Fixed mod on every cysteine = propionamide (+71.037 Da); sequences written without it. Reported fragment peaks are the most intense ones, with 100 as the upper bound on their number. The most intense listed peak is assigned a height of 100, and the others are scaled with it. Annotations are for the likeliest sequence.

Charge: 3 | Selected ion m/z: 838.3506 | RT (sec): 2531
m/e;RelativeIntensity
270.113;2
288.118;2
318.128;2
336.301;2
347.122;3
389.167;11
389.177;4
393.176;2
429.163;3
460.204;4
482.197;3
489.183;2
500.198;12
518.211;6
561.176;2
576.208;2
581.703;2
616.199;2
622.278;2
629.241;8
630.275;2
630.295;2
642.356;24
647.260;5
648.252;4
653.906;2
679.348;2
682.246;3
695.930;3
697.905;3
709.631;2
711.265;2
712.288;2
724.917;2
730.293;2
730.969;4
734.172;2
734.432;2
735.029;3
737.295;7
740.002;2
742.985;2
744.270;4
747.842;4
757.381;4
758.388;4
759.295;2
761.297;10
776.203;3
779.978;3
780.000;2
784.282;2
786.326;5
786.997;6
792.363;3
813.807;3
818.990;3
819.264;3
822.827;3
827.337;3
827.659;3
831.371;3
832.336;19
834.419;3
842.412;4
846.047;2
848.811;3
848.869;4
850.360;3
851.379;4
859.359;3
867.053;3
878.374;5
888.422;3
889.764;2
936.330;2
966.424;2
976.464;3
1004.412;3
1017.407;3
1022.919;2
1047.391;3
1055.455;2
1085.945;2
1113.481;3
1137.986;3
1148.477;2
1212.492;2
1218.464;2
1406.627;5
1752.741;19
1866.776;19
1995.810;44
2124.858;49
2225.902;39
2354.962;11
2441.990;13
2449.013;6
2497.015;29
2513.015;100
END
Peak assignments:
precursor: 2513.015
y18: 2124.858
y17: 1995.810
y19: 2225.902
y5: 642.356
y15: 1752.741
precursor-H2O+++: 832.336
y16: 1866.776
y21: 2441.990
b5-H2O: 500.198
y20: 2354.962
b4: 389.167
b7: 761.297
b6-H2O: 629.241
b5: 518.211
y11: 1406.627
b6: 647.260
y6: 757.381
b7-NH3: 744.270
y7: 888.422
internal GSDS: 347.122
b3: 288.118
internal ETEE: 489.183
y10++: 630.275
internal SET: 318.128
y21-H2O++: 1212.492
b17++: 936.330
b3-H2O: 270.113
Putative peptide: ASETEENGSDSFM(ox)HSMDPQLER
Confidence in the match: good, 85%
Lower-ranked matches: ASETEENGSDSFMHSM(ox)DPQLER [speculative, 10%]
Too few site-determining ions to place the modification firmly.
Mods: oxidation on M13; Formula: C100H153N29O43S2; Theoretical neutral mass: 2512.0118 Da; Error: +7.2 ppm; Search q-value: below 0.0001; Organism: Homo sapiens; Neutral mass: 2512.030 Da

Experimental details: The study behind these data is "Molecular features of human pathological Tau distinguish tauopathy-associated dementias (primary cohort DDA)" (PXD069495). Species: Homo sapiens. Cleaved with trypsin. The measurements were made on timsTOF Pro.